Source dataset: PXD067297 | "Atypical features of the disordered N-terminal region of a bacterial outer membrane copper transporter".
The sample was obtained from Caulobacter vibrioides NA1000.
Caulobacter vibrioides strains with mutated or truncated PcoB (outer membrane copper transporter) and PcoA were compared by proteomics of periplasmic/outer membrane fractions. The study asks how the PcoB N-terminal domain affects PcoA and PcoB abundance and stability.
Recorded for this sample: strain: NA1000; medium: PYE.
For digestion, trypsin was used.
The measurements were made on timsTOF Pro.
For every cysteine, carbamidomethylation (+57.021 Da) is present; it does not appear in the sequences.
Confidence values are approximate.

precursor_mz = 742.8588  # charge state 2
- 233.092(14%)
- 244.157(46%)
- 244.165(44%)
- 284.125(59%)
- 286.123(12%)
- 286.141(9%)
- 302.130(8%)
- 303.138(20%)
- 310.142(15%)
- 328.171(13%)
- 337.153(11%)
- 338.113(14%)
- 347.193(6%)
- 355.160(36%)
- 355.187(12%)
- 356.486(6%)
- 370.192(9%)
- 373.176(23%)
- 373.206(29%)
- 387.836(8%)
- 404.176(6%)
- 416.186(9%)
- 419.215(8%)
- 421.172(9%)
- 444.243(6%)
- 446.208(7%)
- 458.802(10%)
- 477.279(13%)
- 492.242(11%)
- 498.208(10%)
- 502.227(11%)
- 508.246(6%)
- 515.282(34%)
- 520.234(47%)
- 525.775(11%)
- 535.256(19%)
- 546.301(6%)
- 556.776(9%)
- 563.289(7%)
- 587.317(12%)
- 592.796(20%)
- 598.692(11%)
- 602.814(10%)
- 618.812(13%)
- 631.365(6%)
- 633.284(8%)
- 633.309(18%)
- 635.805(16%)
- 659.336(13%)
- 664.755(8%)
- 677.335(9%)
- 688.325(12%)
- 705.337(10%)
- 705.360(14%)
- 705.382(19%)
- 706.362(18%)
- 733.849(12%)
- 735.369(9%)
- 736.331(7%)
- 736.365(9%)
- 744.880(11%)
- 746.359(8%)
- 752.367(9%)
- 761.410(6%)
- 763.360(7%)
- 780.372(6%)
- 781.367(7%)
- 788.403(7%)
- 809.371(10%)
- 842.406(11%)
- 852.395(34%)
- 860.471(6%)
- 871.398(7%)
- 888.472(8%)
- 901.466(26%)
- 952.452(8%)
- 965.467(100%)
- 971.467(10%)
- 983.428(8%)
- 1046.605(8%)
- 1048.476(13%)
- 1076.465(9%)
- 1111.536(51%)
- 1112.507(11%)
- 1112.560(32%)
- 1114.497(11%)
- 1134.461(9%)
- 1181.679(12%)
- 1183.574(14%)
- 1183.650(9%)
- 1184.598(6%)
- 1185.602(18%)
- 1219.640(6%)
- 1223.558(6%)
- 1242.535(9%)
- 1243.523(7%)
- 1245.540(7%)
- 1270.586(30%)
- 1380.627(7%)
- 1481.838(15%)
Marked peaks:
244.165 → y2 +PK
373.206 → y3 +E
444.243 → y4 +A
515.282 → y5 +A
705.360 → y6 +W(kyn)
852.395 → y7 +M(ox)
965.467 → y8 +L
1112.560 → y9 +F
556.776 → y9²⁺
1183.574 → y10 +A
635.805 → y11²⁺ +S
302.130 → b3 +DVS
373.176 → b4 +A
520.234 → b5 +F
780.372 → b7 +LM(ox)
1112.507 → b10 +W(kyn)AA
688.325 → y6-NH3
284.125 → b3-H2O
355.160 → b4-H2O
502.227 → b5-H2O
1223.558 → b11-H2O
492.242 → a5
752.367 → a7
733.849 → precursor-H2O²⁺
Putative peptide: DVSAFLM(ox)W(kyn)AAEPK
Conf.: fairly high, 90%
Modifications: oxidation on M7 and oxidation to kynurenine on W8 | Mass error: +0.9 ppm | Intensity explained: 40% | Bond coverage: 10 of 12 | Protein's organism: Caulobacter vibrioides | Stretches of unproven order: D1-V2, P12-K13